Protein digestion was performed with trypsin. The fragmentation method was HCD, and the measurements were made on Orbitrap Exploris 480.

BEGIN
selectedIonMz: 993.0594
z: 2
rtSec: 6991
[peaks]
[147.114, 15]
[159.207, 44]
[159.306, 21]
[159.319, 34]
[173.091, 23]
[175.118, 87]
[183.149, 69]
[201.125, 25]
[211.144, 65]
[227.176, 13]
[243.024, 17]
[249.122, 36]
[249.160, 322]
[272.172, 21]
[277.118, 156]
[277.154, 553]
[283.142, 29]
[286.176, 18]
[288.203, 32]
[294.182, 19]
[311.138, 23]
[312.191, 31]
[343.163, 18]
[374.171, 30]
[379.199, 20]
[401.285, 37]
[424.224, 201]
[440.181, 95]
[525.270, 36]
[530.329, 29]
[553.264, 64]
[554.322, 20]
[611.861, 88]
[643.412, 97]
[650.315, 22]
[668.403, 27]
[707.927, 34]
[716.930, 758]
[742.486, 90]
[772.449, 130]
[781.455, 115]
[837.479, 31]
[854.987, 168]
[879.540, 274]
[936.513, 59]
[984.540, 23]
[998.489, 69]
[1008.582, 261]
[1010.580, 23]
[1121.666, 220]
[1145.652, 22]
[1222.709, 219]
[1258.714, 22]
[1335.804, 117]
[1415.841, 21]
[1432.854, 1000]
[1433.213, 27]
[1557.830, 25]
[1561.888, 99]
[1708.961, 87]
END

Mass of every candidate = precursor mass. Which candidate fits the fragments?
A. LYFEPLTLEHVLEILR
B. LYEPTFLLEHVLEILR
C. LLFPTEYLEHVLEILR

Option A, LYFEPLTLEHVLEILR.

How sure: confident
Matched peaks:
m/z 175.118: y1
m/z 288.203: y2
m/z 401.285: y3
m/z 530.329: y4
m/z 643.412: y5
m/z 742.486: y6
m/z 879.540: y7
m/z 1008.582: y8
m/z 1121.666: y9
m/z 1222.709: y10
m/z 611.861: y10++
m/z 1335.804: y11
m/z 668.403: y11++
m/z 1432.854: y12
m/z 716.930: y12++
m/z 1561.888: y13
m/z 781.455: y13++
m/z 1708.961: y14
m/z 854.987: y14++
m/z 936.513: y15++
m/z 277.154: b2
m/z 424.224: b3
m/z 553.264: b4
m/z 650.315: b5
m/z 707.927: y12-H2O++
m/z 772.449: y13-H2O++
m/z 249.160: a2
m/z 525.270: a4
m/z 984.540: prec-NH3++
m/z 183.149: internal-PL-CO
m/z 211.144: internal-PL
m/z 227.176: internal-IL
m/z 249.122: internal-FE-CO
m/z 277.118: internal-FE
m/z 283.142: internal-YF-CO
m/z 294.182: internal-PLT-H2O
m/z 311.138: internal-YF
m/z 312.191: internal-PLT
m/z 374.171: internal-FEP
m/z 440.181: internal-YFE
m/z 554.322: internal-PLTLE